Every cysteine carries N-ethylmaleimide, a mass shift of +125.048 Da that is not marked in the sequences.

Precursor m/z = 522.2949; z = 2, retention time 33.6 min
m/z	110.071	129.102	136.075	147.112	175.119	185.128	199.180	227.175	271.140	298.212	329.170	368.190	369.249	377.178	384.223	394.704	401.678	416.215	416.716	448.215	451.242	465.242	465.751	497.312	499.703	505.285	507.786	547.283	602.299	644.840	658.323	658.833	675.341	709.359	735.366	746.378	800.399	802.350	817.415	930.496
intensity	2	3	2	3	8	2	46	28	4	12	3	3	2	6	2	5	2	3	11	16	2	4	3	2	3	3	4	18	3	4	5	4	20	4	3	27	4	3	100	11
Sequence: ILAAQVASDR - secure
PTMs: none
Error: -1.8 ppm
Measured neutral mass: 1042.575 Da
Peak labels:
| m/z | ion |
|---|---|
| 175.119 | y1 |
| 185.128 | int(LA) |
| 199.180 | a2 |
| 227.175 | b2 |
| 271.140 | int(AAQ) |
| 298.212 | b3 |
| 329.170 | y6-H2O^2 |
| 369.249 | b4 |
| 377.178 | y3 |
| 384.223 | int(LAAQ) |
| 448.215 | y4 |
| 465.751 | y9^2 |
| 497.312 | b5 |
| 547.283 | y5 |
| 675.341 | y6 |
| 746.378 | y7 |
| 817.415 | y8 |
| 930.496 | y9 |

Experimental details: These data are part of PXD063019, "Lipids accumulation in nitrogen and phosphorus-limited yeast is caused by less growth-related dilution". Species listed for the study: Yarrowia lipolytica and Rhodotorula toruloides. Conditions of this sample: strain: IFO0880; material: cells; method: label-free data-dependent acquisition, Orbitrap Fusion Lumos. Digestion of the proteins employed trypsin. MS2 fragmentation method: HCD.